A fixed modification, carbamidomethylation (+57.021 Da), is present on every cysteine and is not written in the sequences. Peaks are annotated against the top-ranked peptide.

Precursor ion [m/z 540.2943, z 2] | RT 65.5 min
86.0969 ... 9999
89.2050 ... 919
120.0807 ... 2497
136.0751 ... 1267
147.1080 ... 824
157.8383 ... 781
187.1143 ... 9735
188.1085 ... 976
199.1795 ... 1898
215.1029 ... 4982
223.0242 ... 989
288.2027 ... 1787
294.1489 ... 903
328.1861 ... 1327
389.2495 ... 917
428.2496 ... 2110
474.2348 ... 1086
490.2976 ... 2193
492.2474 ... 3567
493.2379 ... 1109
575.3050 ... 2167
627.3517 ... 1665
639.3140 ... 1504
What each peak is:
294.1489: y2
492.2474: y4
639.3140: y5
215.1029: b2
328.1861: b3
428.2496: y4-CH4SO
474.2348: y4-H2O
86.0969: immonium L/I
120.0807: immonium F
Candidates:
  DVLLFPTM[Oxidation]K, probability 99%
Modified residues: oxidation on M8; Calculated mass: 1078.5733 Da; Matched intensity: 51%; Protein match: Lysine--tRNA ligase (lysS, Q04LI2); Residues the ladder does not order: D1-V2, P6-T7, M8-K9

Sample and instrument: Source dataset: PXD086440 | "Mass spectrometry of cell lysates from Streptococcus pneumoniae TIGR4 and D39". The study covers Streptococcus pneumoniae TIGR4 and Streptococcus pneumoniae D39. Sample conditions: strain: D39; genotype: wild type; material: cell lysate; extract: size-exclusion fractions 4-5, >10 kDa, SDS-PAGE band. The digestion used trypsin. MS/MS acquired on Q Exactive HF.